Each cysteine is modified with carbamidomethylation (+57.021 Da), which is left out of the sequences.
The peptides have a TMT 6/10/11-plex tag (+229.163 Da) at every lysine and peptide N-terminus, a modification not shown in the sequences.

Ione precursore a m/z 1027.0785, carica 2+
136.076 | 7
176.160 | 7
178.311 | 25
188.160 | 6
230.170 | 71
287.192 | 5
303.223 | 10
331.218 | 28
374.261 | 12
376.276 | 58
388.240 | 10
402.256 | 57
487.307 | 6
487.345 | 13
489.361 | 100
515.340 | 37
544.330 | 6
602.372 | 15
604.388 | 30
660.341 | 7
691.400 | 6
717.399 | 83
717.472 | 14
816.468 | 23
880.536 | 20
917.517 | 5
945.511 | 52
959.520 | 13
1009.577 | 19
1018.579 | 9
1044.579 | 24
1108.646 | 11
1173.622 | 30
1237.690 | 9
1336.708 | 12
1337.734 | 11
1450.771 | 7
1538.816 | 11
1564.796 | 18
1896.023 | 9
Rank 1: TAISDVEVEYIDIK
Estimated confidence: very strong, 99%
Modifications: only the fixed ones | Elemental formula: C87[13C]8H155N17[15N]2O30 | Calculated monoisotopic mass: 2052.1396 Da | Error: +1.4 ppm | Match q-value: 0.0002 | Precursor neutral mass: 2052.142 Da
Fragment assignments: immonium Y at 136.076; cleaved tag at 230.170; a(1) at 303.223; b(1) at 331.218; a(2) at 374.261; y(1) at 376.276; b(2) at 402.256; a(3) at 487.345; y(2) at 489.361; b(3) at 515.340; b(4) at 602.372; y(3) at 604.388; b(5) at 717.399; y(4) at 717.472; b(6) at 816.468; y(5) at 880.536; a(7) at 917.517; b(7) at 945.511; y(6) at 1009.577; b(8) at 1044.579; y(7) at 1108.646; b(9) at 1173.622; y(8) at 1237.690; y(11) at 1538.816; b(12) at 1564.796

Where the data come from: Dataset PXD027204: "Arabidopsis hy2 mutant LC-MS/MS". Taxonomy: Arabidopsis thaliana. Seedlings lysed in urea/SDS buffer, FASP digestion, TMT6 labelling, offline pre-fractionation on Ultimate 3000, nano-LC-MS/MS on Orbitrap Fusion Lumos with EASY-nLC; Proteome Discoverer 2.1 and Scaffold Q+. Digestion was done with trypsin. Acquisition details: instrument Orbitrap Fusion Lumos, fragmentation HCD.